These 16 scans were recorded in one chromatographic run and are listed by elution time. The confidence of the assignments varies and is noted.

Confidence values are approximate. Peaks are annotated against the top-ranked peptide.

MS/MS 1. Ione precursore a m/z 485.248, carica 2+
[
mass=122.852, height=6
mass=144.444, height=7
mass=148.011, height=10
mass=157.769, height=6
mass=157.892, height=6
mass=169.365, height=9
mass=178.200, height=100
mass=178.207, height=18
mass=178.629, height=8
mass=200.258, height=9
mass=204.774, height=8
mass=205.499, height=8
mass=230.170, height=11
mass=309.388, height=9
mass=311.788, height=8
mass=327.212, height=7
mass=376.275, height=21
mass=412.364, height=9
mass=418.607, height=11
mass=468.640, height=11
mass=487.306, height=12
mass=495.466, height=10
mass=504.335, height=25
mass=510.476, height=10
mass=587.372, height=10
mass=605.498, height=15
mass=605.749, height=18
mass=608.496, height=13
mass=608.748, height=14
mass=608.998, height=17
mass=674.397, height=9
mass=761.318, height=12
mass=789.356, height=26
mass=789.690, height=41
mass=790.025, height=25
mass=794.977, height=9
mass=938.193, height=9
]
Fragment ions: -
Top candidate: no confident match
Observed mass: 968.481 Da

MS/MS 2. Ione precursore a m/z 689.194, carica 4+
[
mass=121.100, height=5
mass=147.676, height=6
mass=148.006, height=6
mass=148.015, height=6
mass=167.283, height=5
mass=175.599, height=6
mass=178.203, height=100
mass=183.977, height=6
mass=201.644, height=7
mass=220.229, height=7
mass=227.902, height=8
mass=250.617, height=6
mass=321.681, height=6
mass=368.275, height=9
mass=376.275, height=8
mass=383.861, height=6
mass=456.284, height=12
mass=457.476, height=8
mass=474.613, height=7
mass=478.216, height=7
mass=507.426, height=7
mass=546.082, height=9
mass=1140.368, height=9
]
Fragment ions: -
Top candidate: unidentified
Observed mass: 2752.747 Da

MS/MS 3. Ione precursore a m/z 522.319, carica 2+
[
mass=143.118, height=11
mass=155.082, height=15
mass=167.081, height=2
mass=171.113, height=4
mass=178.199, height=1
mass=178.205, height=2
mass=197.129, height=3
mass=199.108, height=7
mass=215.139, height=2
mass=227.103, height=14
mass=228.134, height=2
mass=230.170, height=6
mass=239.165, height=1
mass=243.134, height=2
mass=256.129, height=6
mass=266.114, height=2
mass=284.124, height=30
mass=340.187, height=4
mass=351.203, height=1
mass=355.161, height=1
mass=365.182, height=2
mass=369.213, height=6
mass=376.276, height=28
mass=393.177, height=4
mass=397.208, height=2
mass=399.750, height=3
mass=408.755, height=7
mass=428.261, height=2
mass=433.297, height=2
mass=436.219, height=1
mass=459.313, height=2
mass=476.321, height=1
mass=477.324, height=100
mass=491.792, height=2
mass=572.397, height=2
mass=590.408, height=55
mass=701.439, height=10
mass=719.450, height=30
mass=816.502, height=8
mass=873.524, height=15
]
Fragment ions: 376.28 is y1 +K[TMT6plex] | 230.17 is tag ion
Top candidate: [Acetyl]-IAQLAEK[TMT6plex], probability 0.60 / another sequence or form, probability 0.40
Observed mass: 1042.623 Da

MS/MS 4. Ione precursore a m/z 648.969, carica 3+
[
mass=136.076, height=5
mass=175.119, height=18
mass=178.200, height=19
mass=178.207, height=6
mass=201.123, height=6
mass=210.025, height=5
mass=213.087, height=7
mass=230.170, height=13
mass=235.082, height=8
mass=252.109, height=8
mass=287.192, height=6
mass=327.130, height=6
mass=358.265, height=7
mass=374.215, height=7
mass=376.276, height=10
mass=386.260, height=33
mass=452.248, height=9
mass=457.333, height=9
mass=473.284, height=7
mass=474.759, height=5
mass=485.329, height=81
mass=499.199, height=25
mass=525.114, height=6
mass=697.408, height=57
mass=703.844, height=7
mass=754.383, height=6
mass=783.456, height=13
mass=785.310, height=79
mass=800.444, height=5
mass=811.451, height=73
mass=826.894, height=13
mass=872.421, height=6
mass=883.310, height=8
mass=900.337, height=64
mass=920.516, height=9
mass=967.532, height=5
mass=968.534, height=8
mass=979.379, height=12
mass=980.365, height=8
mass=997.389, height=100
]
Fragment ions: -
Top candidate: unassigned
Observed mass: 1943.885 Da

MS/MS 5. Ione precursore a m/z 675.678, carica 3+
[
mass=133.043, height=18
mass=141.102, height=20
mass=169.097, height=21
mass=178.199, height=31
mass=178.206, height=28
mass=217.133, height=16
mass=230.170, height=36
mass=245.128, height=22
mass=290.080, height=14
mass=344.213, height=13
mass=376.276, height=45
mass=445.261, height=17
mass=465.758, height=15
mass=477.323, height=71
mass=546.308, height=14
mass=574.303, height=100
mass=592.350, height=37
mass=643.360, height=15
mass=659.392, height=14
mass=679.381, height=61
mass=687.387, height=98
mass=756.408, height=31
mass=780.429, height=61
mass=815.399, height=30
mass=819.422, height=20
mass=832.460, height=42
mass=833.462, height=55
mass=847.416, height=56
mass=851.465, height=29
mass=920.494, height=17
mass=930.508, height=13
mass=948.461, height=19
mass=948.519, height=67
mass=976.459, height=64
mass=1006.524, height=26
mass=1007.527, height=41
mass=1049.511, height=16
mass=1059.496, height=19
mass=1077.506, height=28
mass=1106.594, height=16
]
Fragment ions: 376.28 is y1 +K[TMT6plex] | 477.32 is y2 +T | 592.35 is y3 +D | 679.38 is y4 +S | 780.43 is y5 +T | 851.47 is y6 +A | 948.52 is y7 +P | 344.21 is b1 +[TMT6plex]-N | 445.26 is b2 +T | 574.30 is b3 +E | 687.39 is b4 +L | 847.42 is b5 +C[Carbamidomethyl] | 976.46 is b6 +E | 1077.51 is b7 +T | 833.46 is y6-H2O | 930.51 is y7-H2O | 465.76 is y7-H2O²⁺ | 1059.50 is b7-H2O | 546.31 is a3 | 659.39 is a4 | 819.42 is a5 | 948.46 is a6 | 1049.51 is a7 | 141.10 is internal PA-CO | 169.10 is internal PA | 290.08 is internal C[Carbamidomethyl]E | 133.04 is immonium C(cam) | 230.17 is tag ion
Top candidate: [TMT6plex]-NTELC[Carbamidomethyl]ETPATSDTK[TMT6plex], probability 0.99
Calculated monoisotopic mass: 2024.0138 Da
Explained intensity: 77%
Backbone bonds with an ion: 13 of 13
Organism: Mus musculus
Observed mass: 2024.012 Da

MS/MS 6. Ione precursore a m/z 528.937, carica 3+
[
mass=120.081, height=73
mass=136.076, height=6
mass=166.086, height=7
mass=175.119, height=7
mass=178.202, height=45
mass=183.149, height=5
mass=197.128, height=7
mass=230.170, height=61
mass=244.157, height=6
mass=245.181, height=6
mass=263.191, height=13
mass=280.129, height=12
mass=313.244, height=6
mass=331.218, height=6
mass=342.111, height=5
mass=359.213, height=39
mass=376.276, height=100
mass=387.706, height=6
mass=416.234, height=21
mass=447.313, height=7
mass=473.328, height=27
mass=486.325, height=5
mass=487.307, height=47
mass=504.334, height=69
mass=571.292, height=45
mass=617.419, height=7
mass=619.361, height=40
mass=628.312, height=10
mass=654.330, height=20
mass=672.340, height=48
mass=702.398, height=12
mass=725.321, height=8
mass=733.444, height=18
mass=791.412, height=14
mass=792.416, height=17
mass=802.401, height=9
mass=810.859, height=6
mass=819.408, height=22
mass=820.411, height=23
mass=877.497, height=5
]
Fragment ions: 376.28 is y1 +K[TMT6plex] | 504.33 is y2 +Q | 619.36 is y3 +D | 359.21 is b1 +[TMT6plex]-E | 571.29 is b3 +PD | 672.34 is b4 +T | 819.41 is b5 +F | 486.33 is y2-H2O | 487.31 is y2-NH3 | 244.16 is y2-NH3²⁺ | 702.40 is y4-CH4SO | 654.33 is b4-H2O | 331.22 is a1 | 791.41 is a5 | 120.08 is immonium F | 230.17 is tag ion | 820.41 is b5 isotope
Top candidate: [TMT6plex]-EPDTFM[Oxidation]DQK[TMT6plex], probability 0.99
Calculated monoisotopic mass: 1583.7907 Da
Explained intensity: 71%
Backbone bonds with an ion: 7 of 8
Organism: Mus musculus
Observed mass: 1583.789 Da

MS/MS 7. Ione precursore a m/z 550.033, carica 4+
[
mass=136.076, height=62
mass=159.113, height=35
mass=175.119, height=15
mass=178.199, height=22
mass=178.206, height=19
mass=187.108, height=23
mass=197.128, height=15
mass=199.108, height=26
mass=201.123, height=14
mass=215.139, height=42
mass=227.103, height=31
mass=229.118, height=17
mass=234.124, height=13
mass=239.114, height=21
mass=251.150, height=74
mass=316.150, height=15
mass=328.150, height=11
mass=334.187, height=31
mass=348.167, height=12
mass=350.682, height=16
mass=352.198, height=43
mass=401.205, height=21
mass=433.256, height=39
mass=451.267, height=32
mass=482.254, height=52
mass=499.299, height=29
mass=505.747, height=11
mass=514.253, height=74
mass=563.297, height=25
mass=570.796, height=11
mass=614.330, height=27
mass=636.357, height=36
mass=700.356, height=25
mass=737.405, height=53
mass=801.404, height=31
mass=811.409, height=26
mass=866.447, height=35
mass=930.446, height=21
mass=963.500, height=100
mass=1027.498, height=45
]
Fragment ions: -
Top candidate: no reliable match
Observed mass: 2196.103 Da

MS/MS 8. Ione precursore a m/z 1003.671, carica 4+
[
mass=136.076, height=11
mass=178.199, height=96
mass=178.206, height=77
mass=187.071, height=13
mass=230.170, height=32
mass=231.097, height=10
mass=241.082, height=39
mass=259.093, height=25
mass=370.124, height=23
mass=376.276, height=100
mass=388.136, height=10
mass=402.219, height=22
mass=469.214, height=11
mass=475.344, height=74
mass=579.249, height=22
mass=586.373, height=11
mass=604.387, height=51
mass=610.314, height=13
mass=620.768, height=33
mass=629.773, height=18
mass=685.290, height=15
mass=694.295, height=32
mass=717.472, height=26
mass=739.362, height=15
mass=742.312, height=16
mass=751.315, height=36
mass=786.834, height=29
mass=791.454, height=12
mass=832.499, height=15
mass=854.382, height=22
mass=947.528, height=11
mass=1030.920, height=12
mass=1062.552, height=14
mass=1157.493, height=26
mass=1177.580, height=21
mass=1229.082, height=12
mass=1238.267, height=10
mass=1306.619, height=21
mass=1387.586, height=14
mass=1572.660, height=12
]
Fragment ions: -
Top candidate: not identified
Observed mass: 4010.655 Da

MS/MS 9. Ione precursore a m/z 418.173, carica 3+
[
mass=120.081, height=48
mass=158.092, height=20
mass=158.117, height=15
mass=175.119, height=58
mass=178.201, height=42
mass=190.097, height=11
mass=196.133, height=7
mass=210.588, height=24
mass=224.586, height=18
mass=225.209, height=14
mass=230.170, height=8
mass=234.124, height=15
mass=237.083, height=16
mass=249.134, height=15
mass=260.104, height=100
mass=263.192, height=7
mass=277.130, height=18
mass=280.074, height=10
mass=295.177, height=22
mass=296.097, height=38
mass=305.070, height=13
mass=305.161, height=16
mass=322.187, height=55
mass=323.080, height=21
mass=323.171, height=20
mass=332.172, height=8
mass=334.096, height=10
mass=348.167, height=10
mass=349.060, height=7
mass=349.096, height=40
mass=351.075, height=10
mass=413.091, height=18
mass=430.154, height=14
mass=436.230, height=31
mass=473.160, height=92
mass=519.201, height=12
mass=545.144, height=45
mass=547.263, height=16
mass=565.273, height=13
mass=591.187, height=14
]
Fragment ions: -
Top candidate: unidentified
Observed mass: 1251.497 Da

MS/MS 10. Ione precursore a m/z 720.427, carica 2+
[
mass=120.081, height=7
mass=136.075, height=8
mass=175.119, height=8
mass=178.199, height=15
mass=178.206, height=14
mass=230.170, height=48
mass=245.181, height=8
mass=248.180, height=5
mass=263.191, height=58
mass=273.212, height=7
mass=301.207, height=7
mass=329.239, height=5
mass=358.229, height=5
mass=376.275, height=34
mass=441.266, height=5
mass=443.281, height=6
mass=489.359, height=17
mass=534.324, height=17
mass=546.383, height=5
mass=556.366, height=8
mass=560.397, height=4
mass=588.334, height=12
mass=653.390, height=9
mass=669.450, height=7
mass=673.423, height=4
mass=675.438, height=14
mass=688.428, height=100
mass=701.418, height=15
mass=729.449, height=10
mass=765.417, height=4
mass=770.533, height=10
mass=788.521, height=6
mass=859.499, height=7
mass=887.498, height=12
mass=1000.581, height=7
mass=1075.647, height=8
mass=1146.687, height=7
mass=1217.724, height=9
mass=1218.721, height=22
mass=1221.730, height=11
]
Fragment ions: 376.28 is y1 +K[TMT6plex] | 489.36 is y2 +I | 675.44 is y3 +W | 788.52 is y4 +L | 301.21 is b1 +[TMT6plex]-A | 358.23 is b2 +G | 765.42 is b5 +M[Oxidation]FL | 1075.65 is y7-CH4SO | 441.27 is b3-CH4SO | 588.33 is b4-CH4SO | 701.42 is b5-CH4SO | 887.50 is b6-CH4SO | 1000.58 is b7-CH4SO | 273.21 is a1 | 688.43 is precursor-CH4SO²⁺ | 120.08 is immonium F | 230.17 is tag ion
Top candidate: [TMT6plex]-AGM[Oxidation]FLWIK[TMT6plex], probability 0.99
Calculated monoisotopic mass: 1438.8412 Da
Explained intensity: 55%
Backbone bonds with an ion: 6 of 7
Organism: Mus musculus
Observed mass: 1438.839 Da

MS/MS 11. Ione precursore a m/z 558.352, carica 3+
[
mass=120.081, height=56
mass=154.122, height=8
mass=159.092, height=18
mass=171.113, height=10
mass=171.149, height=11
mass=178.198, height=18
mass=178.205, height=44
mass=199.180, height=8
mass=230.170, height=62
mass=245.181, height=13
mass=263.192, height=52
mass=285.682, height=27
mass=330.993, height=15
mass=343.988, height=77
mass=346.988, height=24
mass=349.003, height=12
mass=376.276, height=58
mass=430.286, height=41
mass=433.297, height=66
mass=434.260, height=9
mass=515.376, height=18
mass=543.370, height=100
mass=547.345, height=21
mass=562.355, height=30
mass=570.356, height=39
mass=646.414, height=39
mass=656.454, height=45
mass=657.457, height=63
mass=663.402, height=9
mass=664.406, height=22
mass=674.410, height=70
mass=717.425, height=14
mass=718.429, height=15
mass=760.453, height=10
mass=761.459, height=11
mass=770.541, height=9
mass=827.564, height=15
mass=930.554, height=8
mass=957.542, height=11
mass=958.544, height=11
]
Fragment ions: 376.28 is y1 +K[TMT6plex] | 562.36 is y2 +W | 663.40 is y3 +T | 760.45 is y4 +P | 430.29 is b2 +[TMT6plex]-SL | 543.37 is b3 +L | 656.45 is b4 +L | 515.38 is a3 | 159.09 is immonium W | 230.17 is tag ion
Top candidate: [TMT6plex]-SLLLIGSPTWK[TMT6plex], probability 0.99
Calculated monoisotopic mass: 1672.0329 Da
Explained intensity: 33%
Backbone bonds with an ion: 7 of 10
Organism: Mus musculus
Observed mass: 1672.034 Da

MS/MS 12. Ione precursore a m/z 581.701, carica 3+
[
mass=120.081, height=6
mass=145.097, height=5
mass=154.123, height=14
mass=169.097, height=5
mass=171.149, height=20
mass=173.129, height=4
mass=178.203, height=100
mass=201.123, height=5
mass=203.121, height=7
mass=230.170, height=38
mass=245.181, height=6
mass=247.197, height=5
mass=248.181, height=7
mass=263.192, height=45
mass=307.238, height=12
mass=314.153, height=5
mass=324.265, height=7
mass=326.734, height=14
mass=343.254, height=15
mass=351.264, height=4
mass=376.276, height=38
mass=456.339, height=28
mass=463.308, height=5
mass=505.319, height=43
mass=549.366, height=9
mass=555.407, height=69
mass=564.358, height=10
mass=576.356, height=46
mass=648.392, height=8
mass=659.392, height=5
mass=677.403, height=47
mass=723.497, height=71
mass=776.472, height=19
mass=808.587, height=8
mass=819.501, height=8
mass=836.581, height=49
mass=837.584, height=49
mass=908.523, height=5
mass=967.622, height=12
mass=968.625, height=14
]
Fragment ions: 376.28 is y1 +K[TMT6plex] | 505.32 is y2 +E | 576.36 is y3 +A | 677.40 is y4 +T | 776.47 is y5 +V | 343.25 is b1 +[TMT6plex]-I | 456.34 is b2 +L | 555.41 is b3 +V | 723.50 is b5 +PA | 836.58 is b6 +L | 967.62 is b7 +M | 659.39 is y4-H2O | 808.59 is a6 | 169.10 is internal PA | 173.13 is internal VT-CO | 201.12 is internal VT | 230.17 is tag ion | 837.58 is b6 isotope | 968.63 is b7 isotope
Top candidate: [TMT6plex]-ILVPALMVTAEK[TMT6plex], probability 0.99
Calculated monoisotopic mass: 1742.0782 Da
Explained intensity: 65%
Backbone bonds with an ion: 10 of 11
Organism: Mus musculus
Observed mass: 1742.081 Da

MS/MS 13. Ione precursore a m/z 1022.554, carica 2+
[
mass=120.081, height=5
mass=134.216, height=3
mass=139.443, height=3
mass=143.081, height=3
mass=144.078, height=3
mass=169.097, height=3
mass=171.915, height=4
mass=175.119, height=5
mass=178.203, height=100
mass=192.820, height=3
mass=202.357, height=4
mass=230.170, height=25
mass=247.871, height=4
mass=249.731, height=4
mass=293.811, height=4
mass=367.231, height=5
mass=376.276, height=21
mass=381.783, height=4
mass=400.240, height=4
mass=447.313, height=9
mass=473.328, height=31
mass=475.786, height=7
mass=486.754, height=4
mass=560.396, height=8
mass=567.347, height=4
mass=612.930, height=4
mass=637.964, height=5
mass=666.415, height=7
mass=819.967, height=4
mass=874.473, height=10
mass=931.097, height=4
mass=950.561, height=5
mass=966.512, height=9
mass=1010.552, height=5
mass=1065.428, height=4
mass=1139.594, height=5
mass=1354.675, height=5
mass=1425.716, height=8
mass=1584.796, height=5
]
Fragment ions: -
Top candidate: none found
Observed mass: 2043.093 Da

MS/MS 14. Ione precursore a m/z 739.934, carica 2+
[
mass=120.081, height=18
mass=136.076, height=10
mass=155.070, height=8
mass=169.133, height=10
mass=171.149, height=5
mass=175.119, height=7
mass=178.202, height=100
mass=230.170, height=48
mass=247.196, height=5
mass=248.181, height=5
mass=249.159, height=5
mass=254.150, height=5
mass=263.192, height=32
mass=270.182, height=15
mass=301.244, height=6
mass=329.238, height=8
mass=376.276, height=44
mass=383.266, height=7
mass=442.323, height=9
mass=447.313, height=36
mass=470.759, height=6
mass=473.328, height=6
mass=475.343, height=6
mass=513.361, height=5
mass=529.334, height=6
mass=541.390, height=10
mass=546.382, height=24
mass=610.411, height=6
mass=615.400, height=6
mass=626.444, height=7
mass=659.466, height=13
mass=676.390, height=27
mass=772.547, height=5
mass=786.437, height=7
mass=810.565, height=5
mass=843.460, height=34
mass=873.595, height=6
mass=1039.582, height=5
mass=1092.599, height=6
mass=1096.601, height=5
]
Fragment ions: -
Top candidate: none found
Observed mass: 1477.853 Da

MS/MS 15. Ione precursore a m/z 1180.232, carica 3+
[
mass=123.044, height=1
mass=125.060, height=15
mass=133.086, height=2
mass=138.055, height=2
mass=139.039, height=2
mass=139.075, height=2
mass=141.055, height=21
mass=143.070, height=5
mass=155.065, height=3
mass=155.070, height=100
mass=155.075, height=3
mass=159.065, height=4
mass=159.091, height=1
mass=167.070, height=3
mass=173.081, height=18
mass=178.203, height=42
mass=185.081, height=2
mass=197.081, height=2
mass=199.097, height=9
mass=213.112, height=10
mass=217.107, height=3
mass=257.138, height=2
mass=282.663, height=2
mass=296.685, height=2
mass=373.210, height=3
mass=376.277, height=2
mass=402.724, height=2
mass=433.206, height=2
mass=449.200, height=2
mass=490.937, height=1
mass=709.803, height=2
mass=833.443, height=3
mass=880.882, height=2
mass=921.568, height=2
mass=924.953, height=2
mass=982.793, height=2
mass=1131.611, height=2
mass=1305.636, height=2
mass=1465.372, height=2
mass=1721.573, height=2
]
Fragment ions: -
Top candidate: no reliable match
Observed mass: 3537.674 Da

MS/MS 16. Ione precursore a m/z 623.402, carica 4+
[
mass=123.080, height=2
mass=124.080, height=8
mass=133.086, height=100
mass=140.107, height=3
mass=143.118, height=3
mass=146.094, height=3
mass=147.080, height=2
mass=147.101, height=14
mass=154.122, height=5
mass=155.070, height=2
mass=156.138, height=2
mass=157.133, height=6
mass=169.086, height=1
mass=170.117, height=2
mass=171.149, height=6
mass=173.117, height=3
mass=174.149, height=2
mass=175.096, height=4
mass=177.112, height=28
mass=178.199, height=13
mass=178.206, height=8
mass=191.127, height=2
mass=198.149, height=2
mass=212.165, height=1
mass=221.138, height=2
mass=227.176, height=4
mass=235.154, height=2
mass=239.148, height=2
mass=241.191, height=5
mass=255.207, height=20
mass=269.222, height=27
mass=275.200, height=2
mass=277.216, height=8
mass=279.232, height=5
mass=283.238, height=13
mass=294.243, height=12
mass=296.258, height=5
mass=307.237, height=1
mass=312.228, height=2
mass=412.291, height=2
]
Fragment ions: -
Top candidate: none found
Observed mass: 2489.579 Da

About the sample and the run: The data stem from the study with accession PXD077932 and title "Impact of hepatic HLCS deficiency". Taxon: Mus musculus. The digestion used trypsin. Instrument used: Orbitrap Fusion Lumos. Fragmentation used: HCD.